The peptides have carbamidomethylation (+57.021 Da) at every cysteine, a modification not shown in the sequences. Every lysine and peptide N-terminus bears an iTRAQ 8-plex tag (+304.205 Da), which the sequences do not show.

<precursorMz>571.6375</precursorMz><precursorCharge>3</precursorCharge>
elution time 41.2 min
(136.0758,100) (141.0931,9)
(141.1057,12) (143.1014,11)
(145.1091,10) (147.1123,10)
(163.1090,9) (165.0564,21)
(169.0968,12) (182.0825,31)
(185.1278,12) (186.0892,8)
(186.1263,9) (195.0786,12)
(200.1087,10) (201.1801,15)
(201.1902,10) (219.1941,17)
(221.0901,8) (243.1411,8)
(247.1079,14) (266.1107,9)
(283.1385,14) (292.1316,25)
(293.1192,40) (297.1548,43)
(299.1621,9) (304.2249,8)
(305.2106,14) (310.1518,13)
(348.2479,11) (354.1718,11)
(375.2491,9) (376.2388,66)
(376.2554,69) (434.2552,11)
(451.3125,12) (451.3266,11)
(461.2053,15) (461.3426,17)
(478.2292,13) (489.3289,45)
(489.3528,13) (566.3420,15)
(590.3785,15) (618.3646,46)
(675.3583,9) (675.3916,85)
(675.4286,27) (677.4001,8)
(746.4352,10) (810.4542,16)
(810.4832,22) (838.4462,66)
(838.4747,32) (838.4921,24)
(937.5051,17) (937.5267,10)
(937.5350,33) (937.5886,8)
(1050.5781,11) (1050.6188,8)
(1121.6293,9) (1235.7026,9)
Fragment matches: 136.08 = imm(Y) | 182.08 = y1 | 283.14 = int(ANP) | 292.13 = y2-H2O | 297.15 = int(PAQ) | 305.21 = cleaved tag | 348.25 = a1 | 376.26 = b1 | 461.21 = y4-NH3 | 461.34 = a2 | 478.23 = y4 | 489.33 = b2 | 590.38 = a3 | 618.36 = b3 | 675.39 = b4 | 838.47 = b5 | 937.53 = b6 | 1050.62 = b7 | 1121.63 = b8 | 1235.70 = b9
Putative IDs:
#1 AIEGYVLANPAQY | 99%
Modified residues: only the fixed ones
Elemental formula: C72[13C]7H121N18[15N]O23
Monoisotopic mass: 1711.9088 Da
Error: -10.6 ppm
Share of listed intensity explained: 47%
Bonds covered: 10 of 12
Order taken from the database: P10-Q12

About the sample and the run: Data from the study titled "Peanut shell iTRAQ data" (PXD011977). The biological material was derived from Arachis hypogaea. Sample conditions: run type: fraction series; material: shell; extract: high-pH reversed-phase peptide fraction; itraq channels: mixed treatment conditions. The proteins were cleaved with trypsin. Instrument of acquisition: TripleTOF 5600.